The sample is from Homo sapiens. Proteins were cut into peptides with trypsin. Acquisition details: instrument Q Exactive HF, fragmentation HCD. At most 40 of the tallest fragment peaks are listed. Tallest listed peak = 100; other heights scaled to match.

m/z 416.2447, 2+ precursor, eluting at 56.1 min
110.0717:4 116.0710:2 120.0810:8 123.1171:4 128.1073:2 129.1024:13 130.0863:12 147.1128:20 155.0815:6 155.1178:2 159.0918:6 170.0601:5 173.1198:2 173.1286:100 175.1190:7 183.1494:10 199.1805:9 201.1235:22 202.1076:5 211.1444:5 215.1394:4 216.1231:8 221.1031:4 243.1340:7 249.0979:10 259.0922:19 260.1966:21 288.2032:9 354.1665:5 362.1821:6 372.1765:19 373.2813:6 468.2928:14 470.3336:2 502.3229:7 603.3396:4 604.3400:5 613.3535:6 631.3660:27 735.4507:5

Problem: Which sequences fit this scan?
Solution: SLEELIK
Est. probability: 0.98

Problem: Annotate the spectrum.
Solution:
147.1128 y1 +K
260.1966 y2 +I
373.2813 y3 +L
502.3229 y4 +E
631.3660 y5 +E
201.1235 b2 +SL
129.1024 y1-18
130.0863 y1-17
613.3535 y5-18
173.1286 a2
215.1394 internal LE-28
243.1340 internal LE
259.0922 internal EE
354.1665 internal LEE-18
372.1765 internal LEE

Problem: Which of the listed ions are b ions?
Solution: b2.

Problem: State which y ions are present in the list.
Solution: y1, y2, y3, y4 and y5.

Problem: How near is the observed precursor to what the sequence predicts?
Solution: Calculated m/z 416.2447 implies an error of -0.1 ppm.